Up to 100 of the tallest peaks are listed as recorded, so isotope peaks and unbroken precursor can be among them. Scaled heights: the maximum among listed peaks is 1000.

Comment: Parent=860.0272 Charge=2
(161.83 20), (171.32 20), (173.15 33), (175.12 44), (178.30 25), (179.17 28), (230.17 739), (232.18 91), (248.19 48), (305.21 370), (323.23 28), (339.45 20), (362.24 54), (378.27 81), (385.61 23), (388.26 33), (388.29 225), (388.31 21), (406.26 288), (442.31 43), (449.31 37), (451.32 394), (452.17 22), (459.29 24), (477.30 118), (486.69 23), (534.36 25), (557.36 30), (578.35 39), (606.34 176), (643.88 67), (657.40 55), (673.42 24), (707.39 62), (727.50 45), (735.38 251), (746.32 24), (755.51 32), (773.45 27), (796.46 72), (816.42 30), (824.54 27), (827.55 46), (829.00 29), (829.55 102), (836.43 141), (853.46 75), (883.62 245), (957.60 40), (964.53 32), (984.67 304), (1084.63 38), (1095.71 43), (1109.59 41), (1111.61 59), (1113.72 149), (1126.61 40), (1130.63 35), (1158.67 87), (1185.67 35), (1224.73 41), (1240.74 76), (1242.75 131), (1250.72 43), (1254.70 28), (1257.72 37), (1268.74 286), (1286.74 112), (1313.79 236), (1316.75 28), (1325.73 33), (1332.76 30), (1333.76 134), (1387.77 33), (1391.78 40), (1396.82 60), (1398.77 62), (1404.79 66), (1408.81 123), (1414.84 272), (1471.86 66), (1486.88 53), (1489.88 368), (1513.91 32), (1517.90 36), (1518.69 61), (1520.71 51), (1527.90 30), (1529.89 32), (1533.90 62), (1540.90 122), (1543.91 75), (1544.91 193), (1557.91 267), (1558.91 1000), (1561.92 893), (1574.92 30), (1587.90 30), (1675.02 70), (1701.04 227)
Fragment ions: 451.32 (y(1)+ +K[TMTpro]), 883.62 (y(2)+ +K[TMTpro]), 984.67 (y(3)+ +T), 1113.72 (y(4)+ +E), 557.36 (y(4)++), 1242.75 (y(5)+ +E), 1313.79 (y(6)+ +A), 657.40 (y(6)++), 406.26 (b(1)+ +[TMTpro]-T), 477.30 (b(2)+ +A), 606.34 (b(3)+ +E), 735.38 (b(4)+ +E), 836.43 (b(5)+ +T), 1268.74 (b(6)+ +K[TMTpro]), 1095.71 (y(4)-H2O+), 459.29 (b(2)-H2O+), 1250.72 (b(6)-H2O+), 378.27 (a(1)+), 449.31 (a(2)+), 578.35 (a(3)+), 707.39 (a(4)+), 1240.74 (a(6)+), 305.21 (intact tag)
Assignment: [TMTpro]-TAEETK[TMTpro]K[TMTpro]
How sure: confident, 99%
Molecular formula: C57[13C]21H134N12[15N]6O23 | Monoisotopic mass: 1718.0396 Da | Error: +0.2 ppm | Matched intensity: 33% | Cleavages seen: 6 of 6 | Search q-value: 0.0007 | Measured neutral mass: 1718.040 Da

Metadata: Sample: Mus musculus. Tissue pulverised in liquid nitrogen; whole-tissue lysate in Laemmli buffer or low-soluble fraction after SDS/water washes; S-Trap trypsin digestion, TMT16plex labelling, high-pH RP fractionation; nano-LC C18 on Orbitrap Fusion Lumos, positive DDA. Recorded for this sample: strain: C57BL/6J; genotype: wild type; mixed in run: ages 6, 15, 24 and 30 months. Proteins were digested with trypsin. The measurements were made on Orbitrap Fusion Lumos.